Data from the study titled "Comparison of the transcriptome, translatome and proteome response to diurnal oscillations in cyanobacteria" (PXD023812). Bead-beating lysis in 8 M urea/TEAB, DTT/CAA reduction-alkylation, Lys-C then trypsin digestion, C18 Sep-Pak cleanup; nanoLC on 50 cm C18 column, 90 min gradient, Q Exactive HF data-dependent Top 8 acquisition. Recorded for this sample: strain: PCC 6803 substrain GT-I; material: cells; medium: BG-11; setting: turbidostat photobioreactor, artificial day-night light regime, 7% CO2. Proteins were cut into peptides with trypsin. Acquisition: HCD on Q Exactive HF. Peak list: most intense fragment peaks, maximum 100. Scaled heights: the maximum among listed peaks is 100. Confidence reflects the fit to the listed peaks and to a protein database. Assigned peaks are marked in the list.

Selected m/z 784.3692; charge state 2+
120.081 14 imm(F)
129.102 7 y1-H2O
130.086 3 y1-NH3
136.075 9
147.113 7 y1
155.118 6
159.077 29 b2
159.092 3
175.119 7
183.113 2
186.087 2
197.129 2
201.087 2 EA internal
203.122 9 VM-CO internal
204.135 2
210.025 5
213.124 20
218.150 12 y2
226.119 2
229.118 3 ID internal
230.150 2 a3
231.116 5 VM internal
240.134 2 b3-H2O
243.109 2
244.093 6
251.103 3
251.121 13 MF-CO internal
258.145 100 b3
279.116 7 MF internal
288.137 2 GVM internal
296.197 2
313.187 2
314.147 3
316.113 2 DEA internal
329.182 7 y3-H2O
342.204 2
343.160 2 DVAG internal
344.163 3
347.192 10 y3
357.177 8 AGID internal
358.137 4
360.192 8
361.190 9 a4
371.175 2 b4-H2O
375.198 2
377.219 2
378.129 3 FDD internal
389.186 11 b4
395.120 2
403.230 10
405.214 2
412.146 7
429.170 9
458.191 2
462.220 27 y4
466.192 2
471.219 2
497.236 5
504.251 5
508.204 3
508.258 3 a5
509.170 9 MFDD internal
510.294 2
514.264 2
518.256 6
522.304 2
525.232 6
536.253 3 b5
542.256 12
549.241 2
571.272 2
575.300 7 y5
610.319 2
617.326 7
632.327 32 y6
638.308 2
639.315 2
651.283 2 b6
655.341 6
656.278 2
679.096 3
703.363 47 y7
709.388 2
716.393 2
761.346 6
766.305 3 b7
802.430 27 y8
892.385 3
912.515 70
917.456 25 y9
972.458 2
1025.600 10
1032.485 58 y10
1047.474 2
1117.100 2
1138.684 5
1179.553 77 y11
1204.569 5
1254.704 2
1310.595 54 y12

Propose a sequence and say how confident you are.
TGVMFDDVAGIDEAK
Match confidence: very high, 99%
Competing matches: none

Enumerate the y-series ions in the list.
y1, y2, y3, y4, y5, y6, y7, y8, y9, y10, y11 and y12.

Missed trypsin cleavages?
None.

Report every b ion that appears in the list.
b2, b3, b4, b5, b6 and b7.